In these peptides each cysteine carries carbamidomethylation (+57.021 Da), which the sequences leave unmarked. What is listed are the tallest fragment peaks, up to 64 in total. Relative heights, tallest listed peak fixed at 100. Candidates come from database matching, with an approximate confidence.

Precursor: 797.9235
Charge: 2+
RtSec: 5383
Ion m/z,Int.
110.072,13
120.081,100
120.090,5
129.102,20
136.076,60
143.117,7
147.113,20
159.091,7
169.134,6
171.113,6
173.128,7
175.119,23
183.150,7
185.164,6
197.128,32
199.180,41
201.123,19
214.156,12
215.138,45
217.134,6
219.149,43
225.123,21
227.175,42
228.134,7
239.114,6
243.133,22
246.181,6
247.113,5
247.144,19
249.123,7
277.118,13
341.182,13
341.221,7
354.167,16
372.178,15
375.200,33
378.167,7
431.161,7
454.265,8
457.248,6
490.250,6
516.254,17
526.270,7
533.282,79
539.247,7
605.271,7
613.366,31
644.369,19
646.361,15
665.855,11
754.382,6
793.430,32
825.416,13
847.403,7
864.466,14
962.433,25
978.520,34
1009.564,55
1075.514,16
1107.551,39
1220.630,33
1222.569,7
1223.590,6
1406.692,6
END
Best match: FVQLENAFLPFNR
Probability correct: 0.99
Formula: C76H111N19O19 | Calculated monoisotopic mass: 1593.8304 Da | Precursor error: +1.3 ppm | Matched intensity: 40% | Neutral mass: 1593.832 Da
What each peak is: 120.08 imm F, 175.12 y1, 219.15 a2, 247.14 b2, 375.20 b3, 516.25 y4-17, 533.28 y4, 646.36 y5, 665.86 y11-18^2, 793.43 y6, 864.47 y7, 978.52 y8, 1107.55 y9, 1220.63 y10

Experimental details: The protease used was trypsin. The instrument used was Q Exactive HF.